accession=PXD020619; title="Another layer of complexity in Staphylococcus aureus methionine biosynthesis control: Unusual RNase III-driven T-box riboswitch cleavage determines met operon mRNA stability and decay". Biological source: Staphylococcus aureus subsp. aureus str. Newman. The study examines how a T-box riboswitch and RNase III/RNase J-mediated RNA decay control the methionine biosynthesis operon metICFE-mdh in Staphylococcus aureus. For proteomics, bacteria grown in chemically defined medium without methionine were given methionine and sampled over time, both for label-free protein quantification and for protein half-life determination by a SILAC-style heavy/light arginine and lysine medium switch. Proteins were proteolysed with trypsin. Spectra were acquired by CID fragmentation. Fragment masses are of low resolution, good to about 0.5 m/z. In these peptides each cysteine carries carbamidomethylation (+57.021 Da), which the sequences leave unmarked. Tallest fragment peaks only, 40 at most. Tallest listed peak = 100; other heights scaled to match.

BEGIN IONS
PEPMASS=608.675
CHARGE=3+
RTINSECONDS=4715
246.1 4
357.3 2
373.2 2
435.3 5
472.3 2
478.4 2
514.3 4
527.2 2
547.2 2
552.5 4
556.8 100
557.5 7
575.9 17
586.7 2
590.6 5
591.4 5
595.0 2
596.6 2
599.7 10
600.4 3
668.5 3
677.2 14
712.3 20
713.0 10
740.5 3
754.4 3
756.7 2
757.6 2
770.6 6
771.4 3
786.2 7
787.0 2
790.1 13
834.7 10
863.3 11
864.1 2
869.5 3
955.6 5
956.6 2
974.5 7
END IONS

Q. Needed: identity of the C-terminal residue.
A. The residue is lysine (K).

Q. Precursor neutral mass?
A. Take the m/z, subtract 1.00728, multiply what remains by 3, and you get 1823.003 Da.

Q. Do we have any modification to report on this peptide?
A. Nope.

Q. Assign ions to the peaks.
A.
ion	m/z
y2	246.1
b8++	435.3
y11++ or y16+++	556.8
y17+++	575.9
b6	600.4
y13++	677.2
y14++ or y7-H2O	712.3
y15++	786.2
b16++	790.1
y16++	834.7
y17++	863.3
b8	869.5
y10	955.6
y10 13C	956.6

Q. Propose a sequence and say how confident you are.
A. {"VGPFAQLRPGAQLGADVK": "99%"}

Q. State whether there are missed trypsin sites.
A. There are none.